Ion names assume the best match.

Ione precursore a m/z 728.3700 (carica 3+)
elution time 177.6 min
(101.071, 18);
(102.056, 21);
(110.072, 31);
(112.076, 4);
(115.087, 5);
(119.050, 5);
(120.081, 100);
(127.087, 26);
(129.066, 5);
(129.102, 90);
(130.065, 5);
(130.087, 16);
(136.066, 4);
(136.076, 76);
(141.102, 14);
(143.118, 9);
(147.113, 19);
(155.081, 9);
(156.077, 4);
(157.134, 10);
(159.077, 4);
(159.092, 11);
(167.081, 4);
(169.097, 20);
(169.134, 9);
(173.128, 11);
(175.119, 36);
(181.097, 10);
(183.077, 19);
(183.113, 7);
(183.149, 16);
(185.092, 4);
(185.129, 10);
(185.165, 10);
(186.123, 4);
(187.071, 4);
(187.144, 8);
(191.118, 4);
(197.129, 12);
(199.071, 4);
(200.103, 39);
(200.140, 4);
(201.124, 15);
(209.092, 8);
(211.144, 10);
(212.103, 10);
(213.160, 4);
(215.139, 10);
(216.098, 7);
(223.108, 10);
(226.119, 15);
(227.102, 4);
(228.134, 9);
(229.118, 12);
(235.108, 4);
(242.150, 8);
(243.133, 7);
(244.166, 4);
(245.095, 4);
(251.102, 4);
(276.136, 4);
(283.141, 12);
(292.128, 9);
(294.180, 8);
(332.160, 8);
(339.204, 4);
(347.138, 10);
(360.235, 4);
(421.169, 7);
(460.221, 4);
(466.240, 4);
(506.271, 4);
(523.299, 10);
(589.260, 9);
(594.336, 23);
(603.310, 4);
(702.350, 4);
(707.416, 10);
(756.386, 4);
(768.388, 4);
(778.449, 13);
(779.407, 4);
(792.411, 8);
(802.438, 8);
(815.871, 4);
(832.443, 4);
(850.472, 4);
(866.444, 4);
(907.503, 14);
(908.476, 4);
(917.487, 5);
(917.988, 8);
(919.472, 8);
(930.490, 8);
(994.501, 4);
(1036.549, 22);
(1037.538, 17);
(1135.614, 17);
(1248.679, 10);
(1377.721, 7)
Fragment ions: y(1) +K (147.113), y(3) +GR (360.235), y(4) +Y (523.299), y(5) +A (594.336), y(6) +I (707.416), y(7) +A (778.449), y(8) +E (907.503), y(9) +E (1036.549), y(10) +V (1135.614), y(11) +L (1248.679), y(12) +E (1377.721), b(2) +AQ (200.103), b(3) +M[Oxidation] (347.138), y(1)-H2O (129.102), y(1)-NH3 (130.087), y(4)-NH3 (506.271), b(2)-NH3 (183.077), b(3)-CH4SO (283.141), AYG internal (292.128), PAY internal (332.160), YQE internal (421.169), PAYQ internal (460.221), PAYQE internal (589.260), PAYQEL internal (702.350), immonium Q (101.071), immonium E (102.056), immonium Y (136.076)
Best match: AQM[Oxidation]PAYQELVEEAIAYGRK
Posterior probability: 90%
Competing matches: -
Modified residues: oxidation on M3 | Monoisotopic mass: 2182.0729 Da | Share of listed intensity explained: 42% | From protein: Transaldolase (TALDO1, P37837) | Position in protein: 53-71 | Neutral mass: 2182.088 Da

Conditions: The analysed material came from Homo sapiens. Sample conditions: material: peripheral blood mononuclear cells; treatment: inflammatory stimulation plus dexamethasone; extract: cytoplasmic proteins. The fragmentation method was HCD.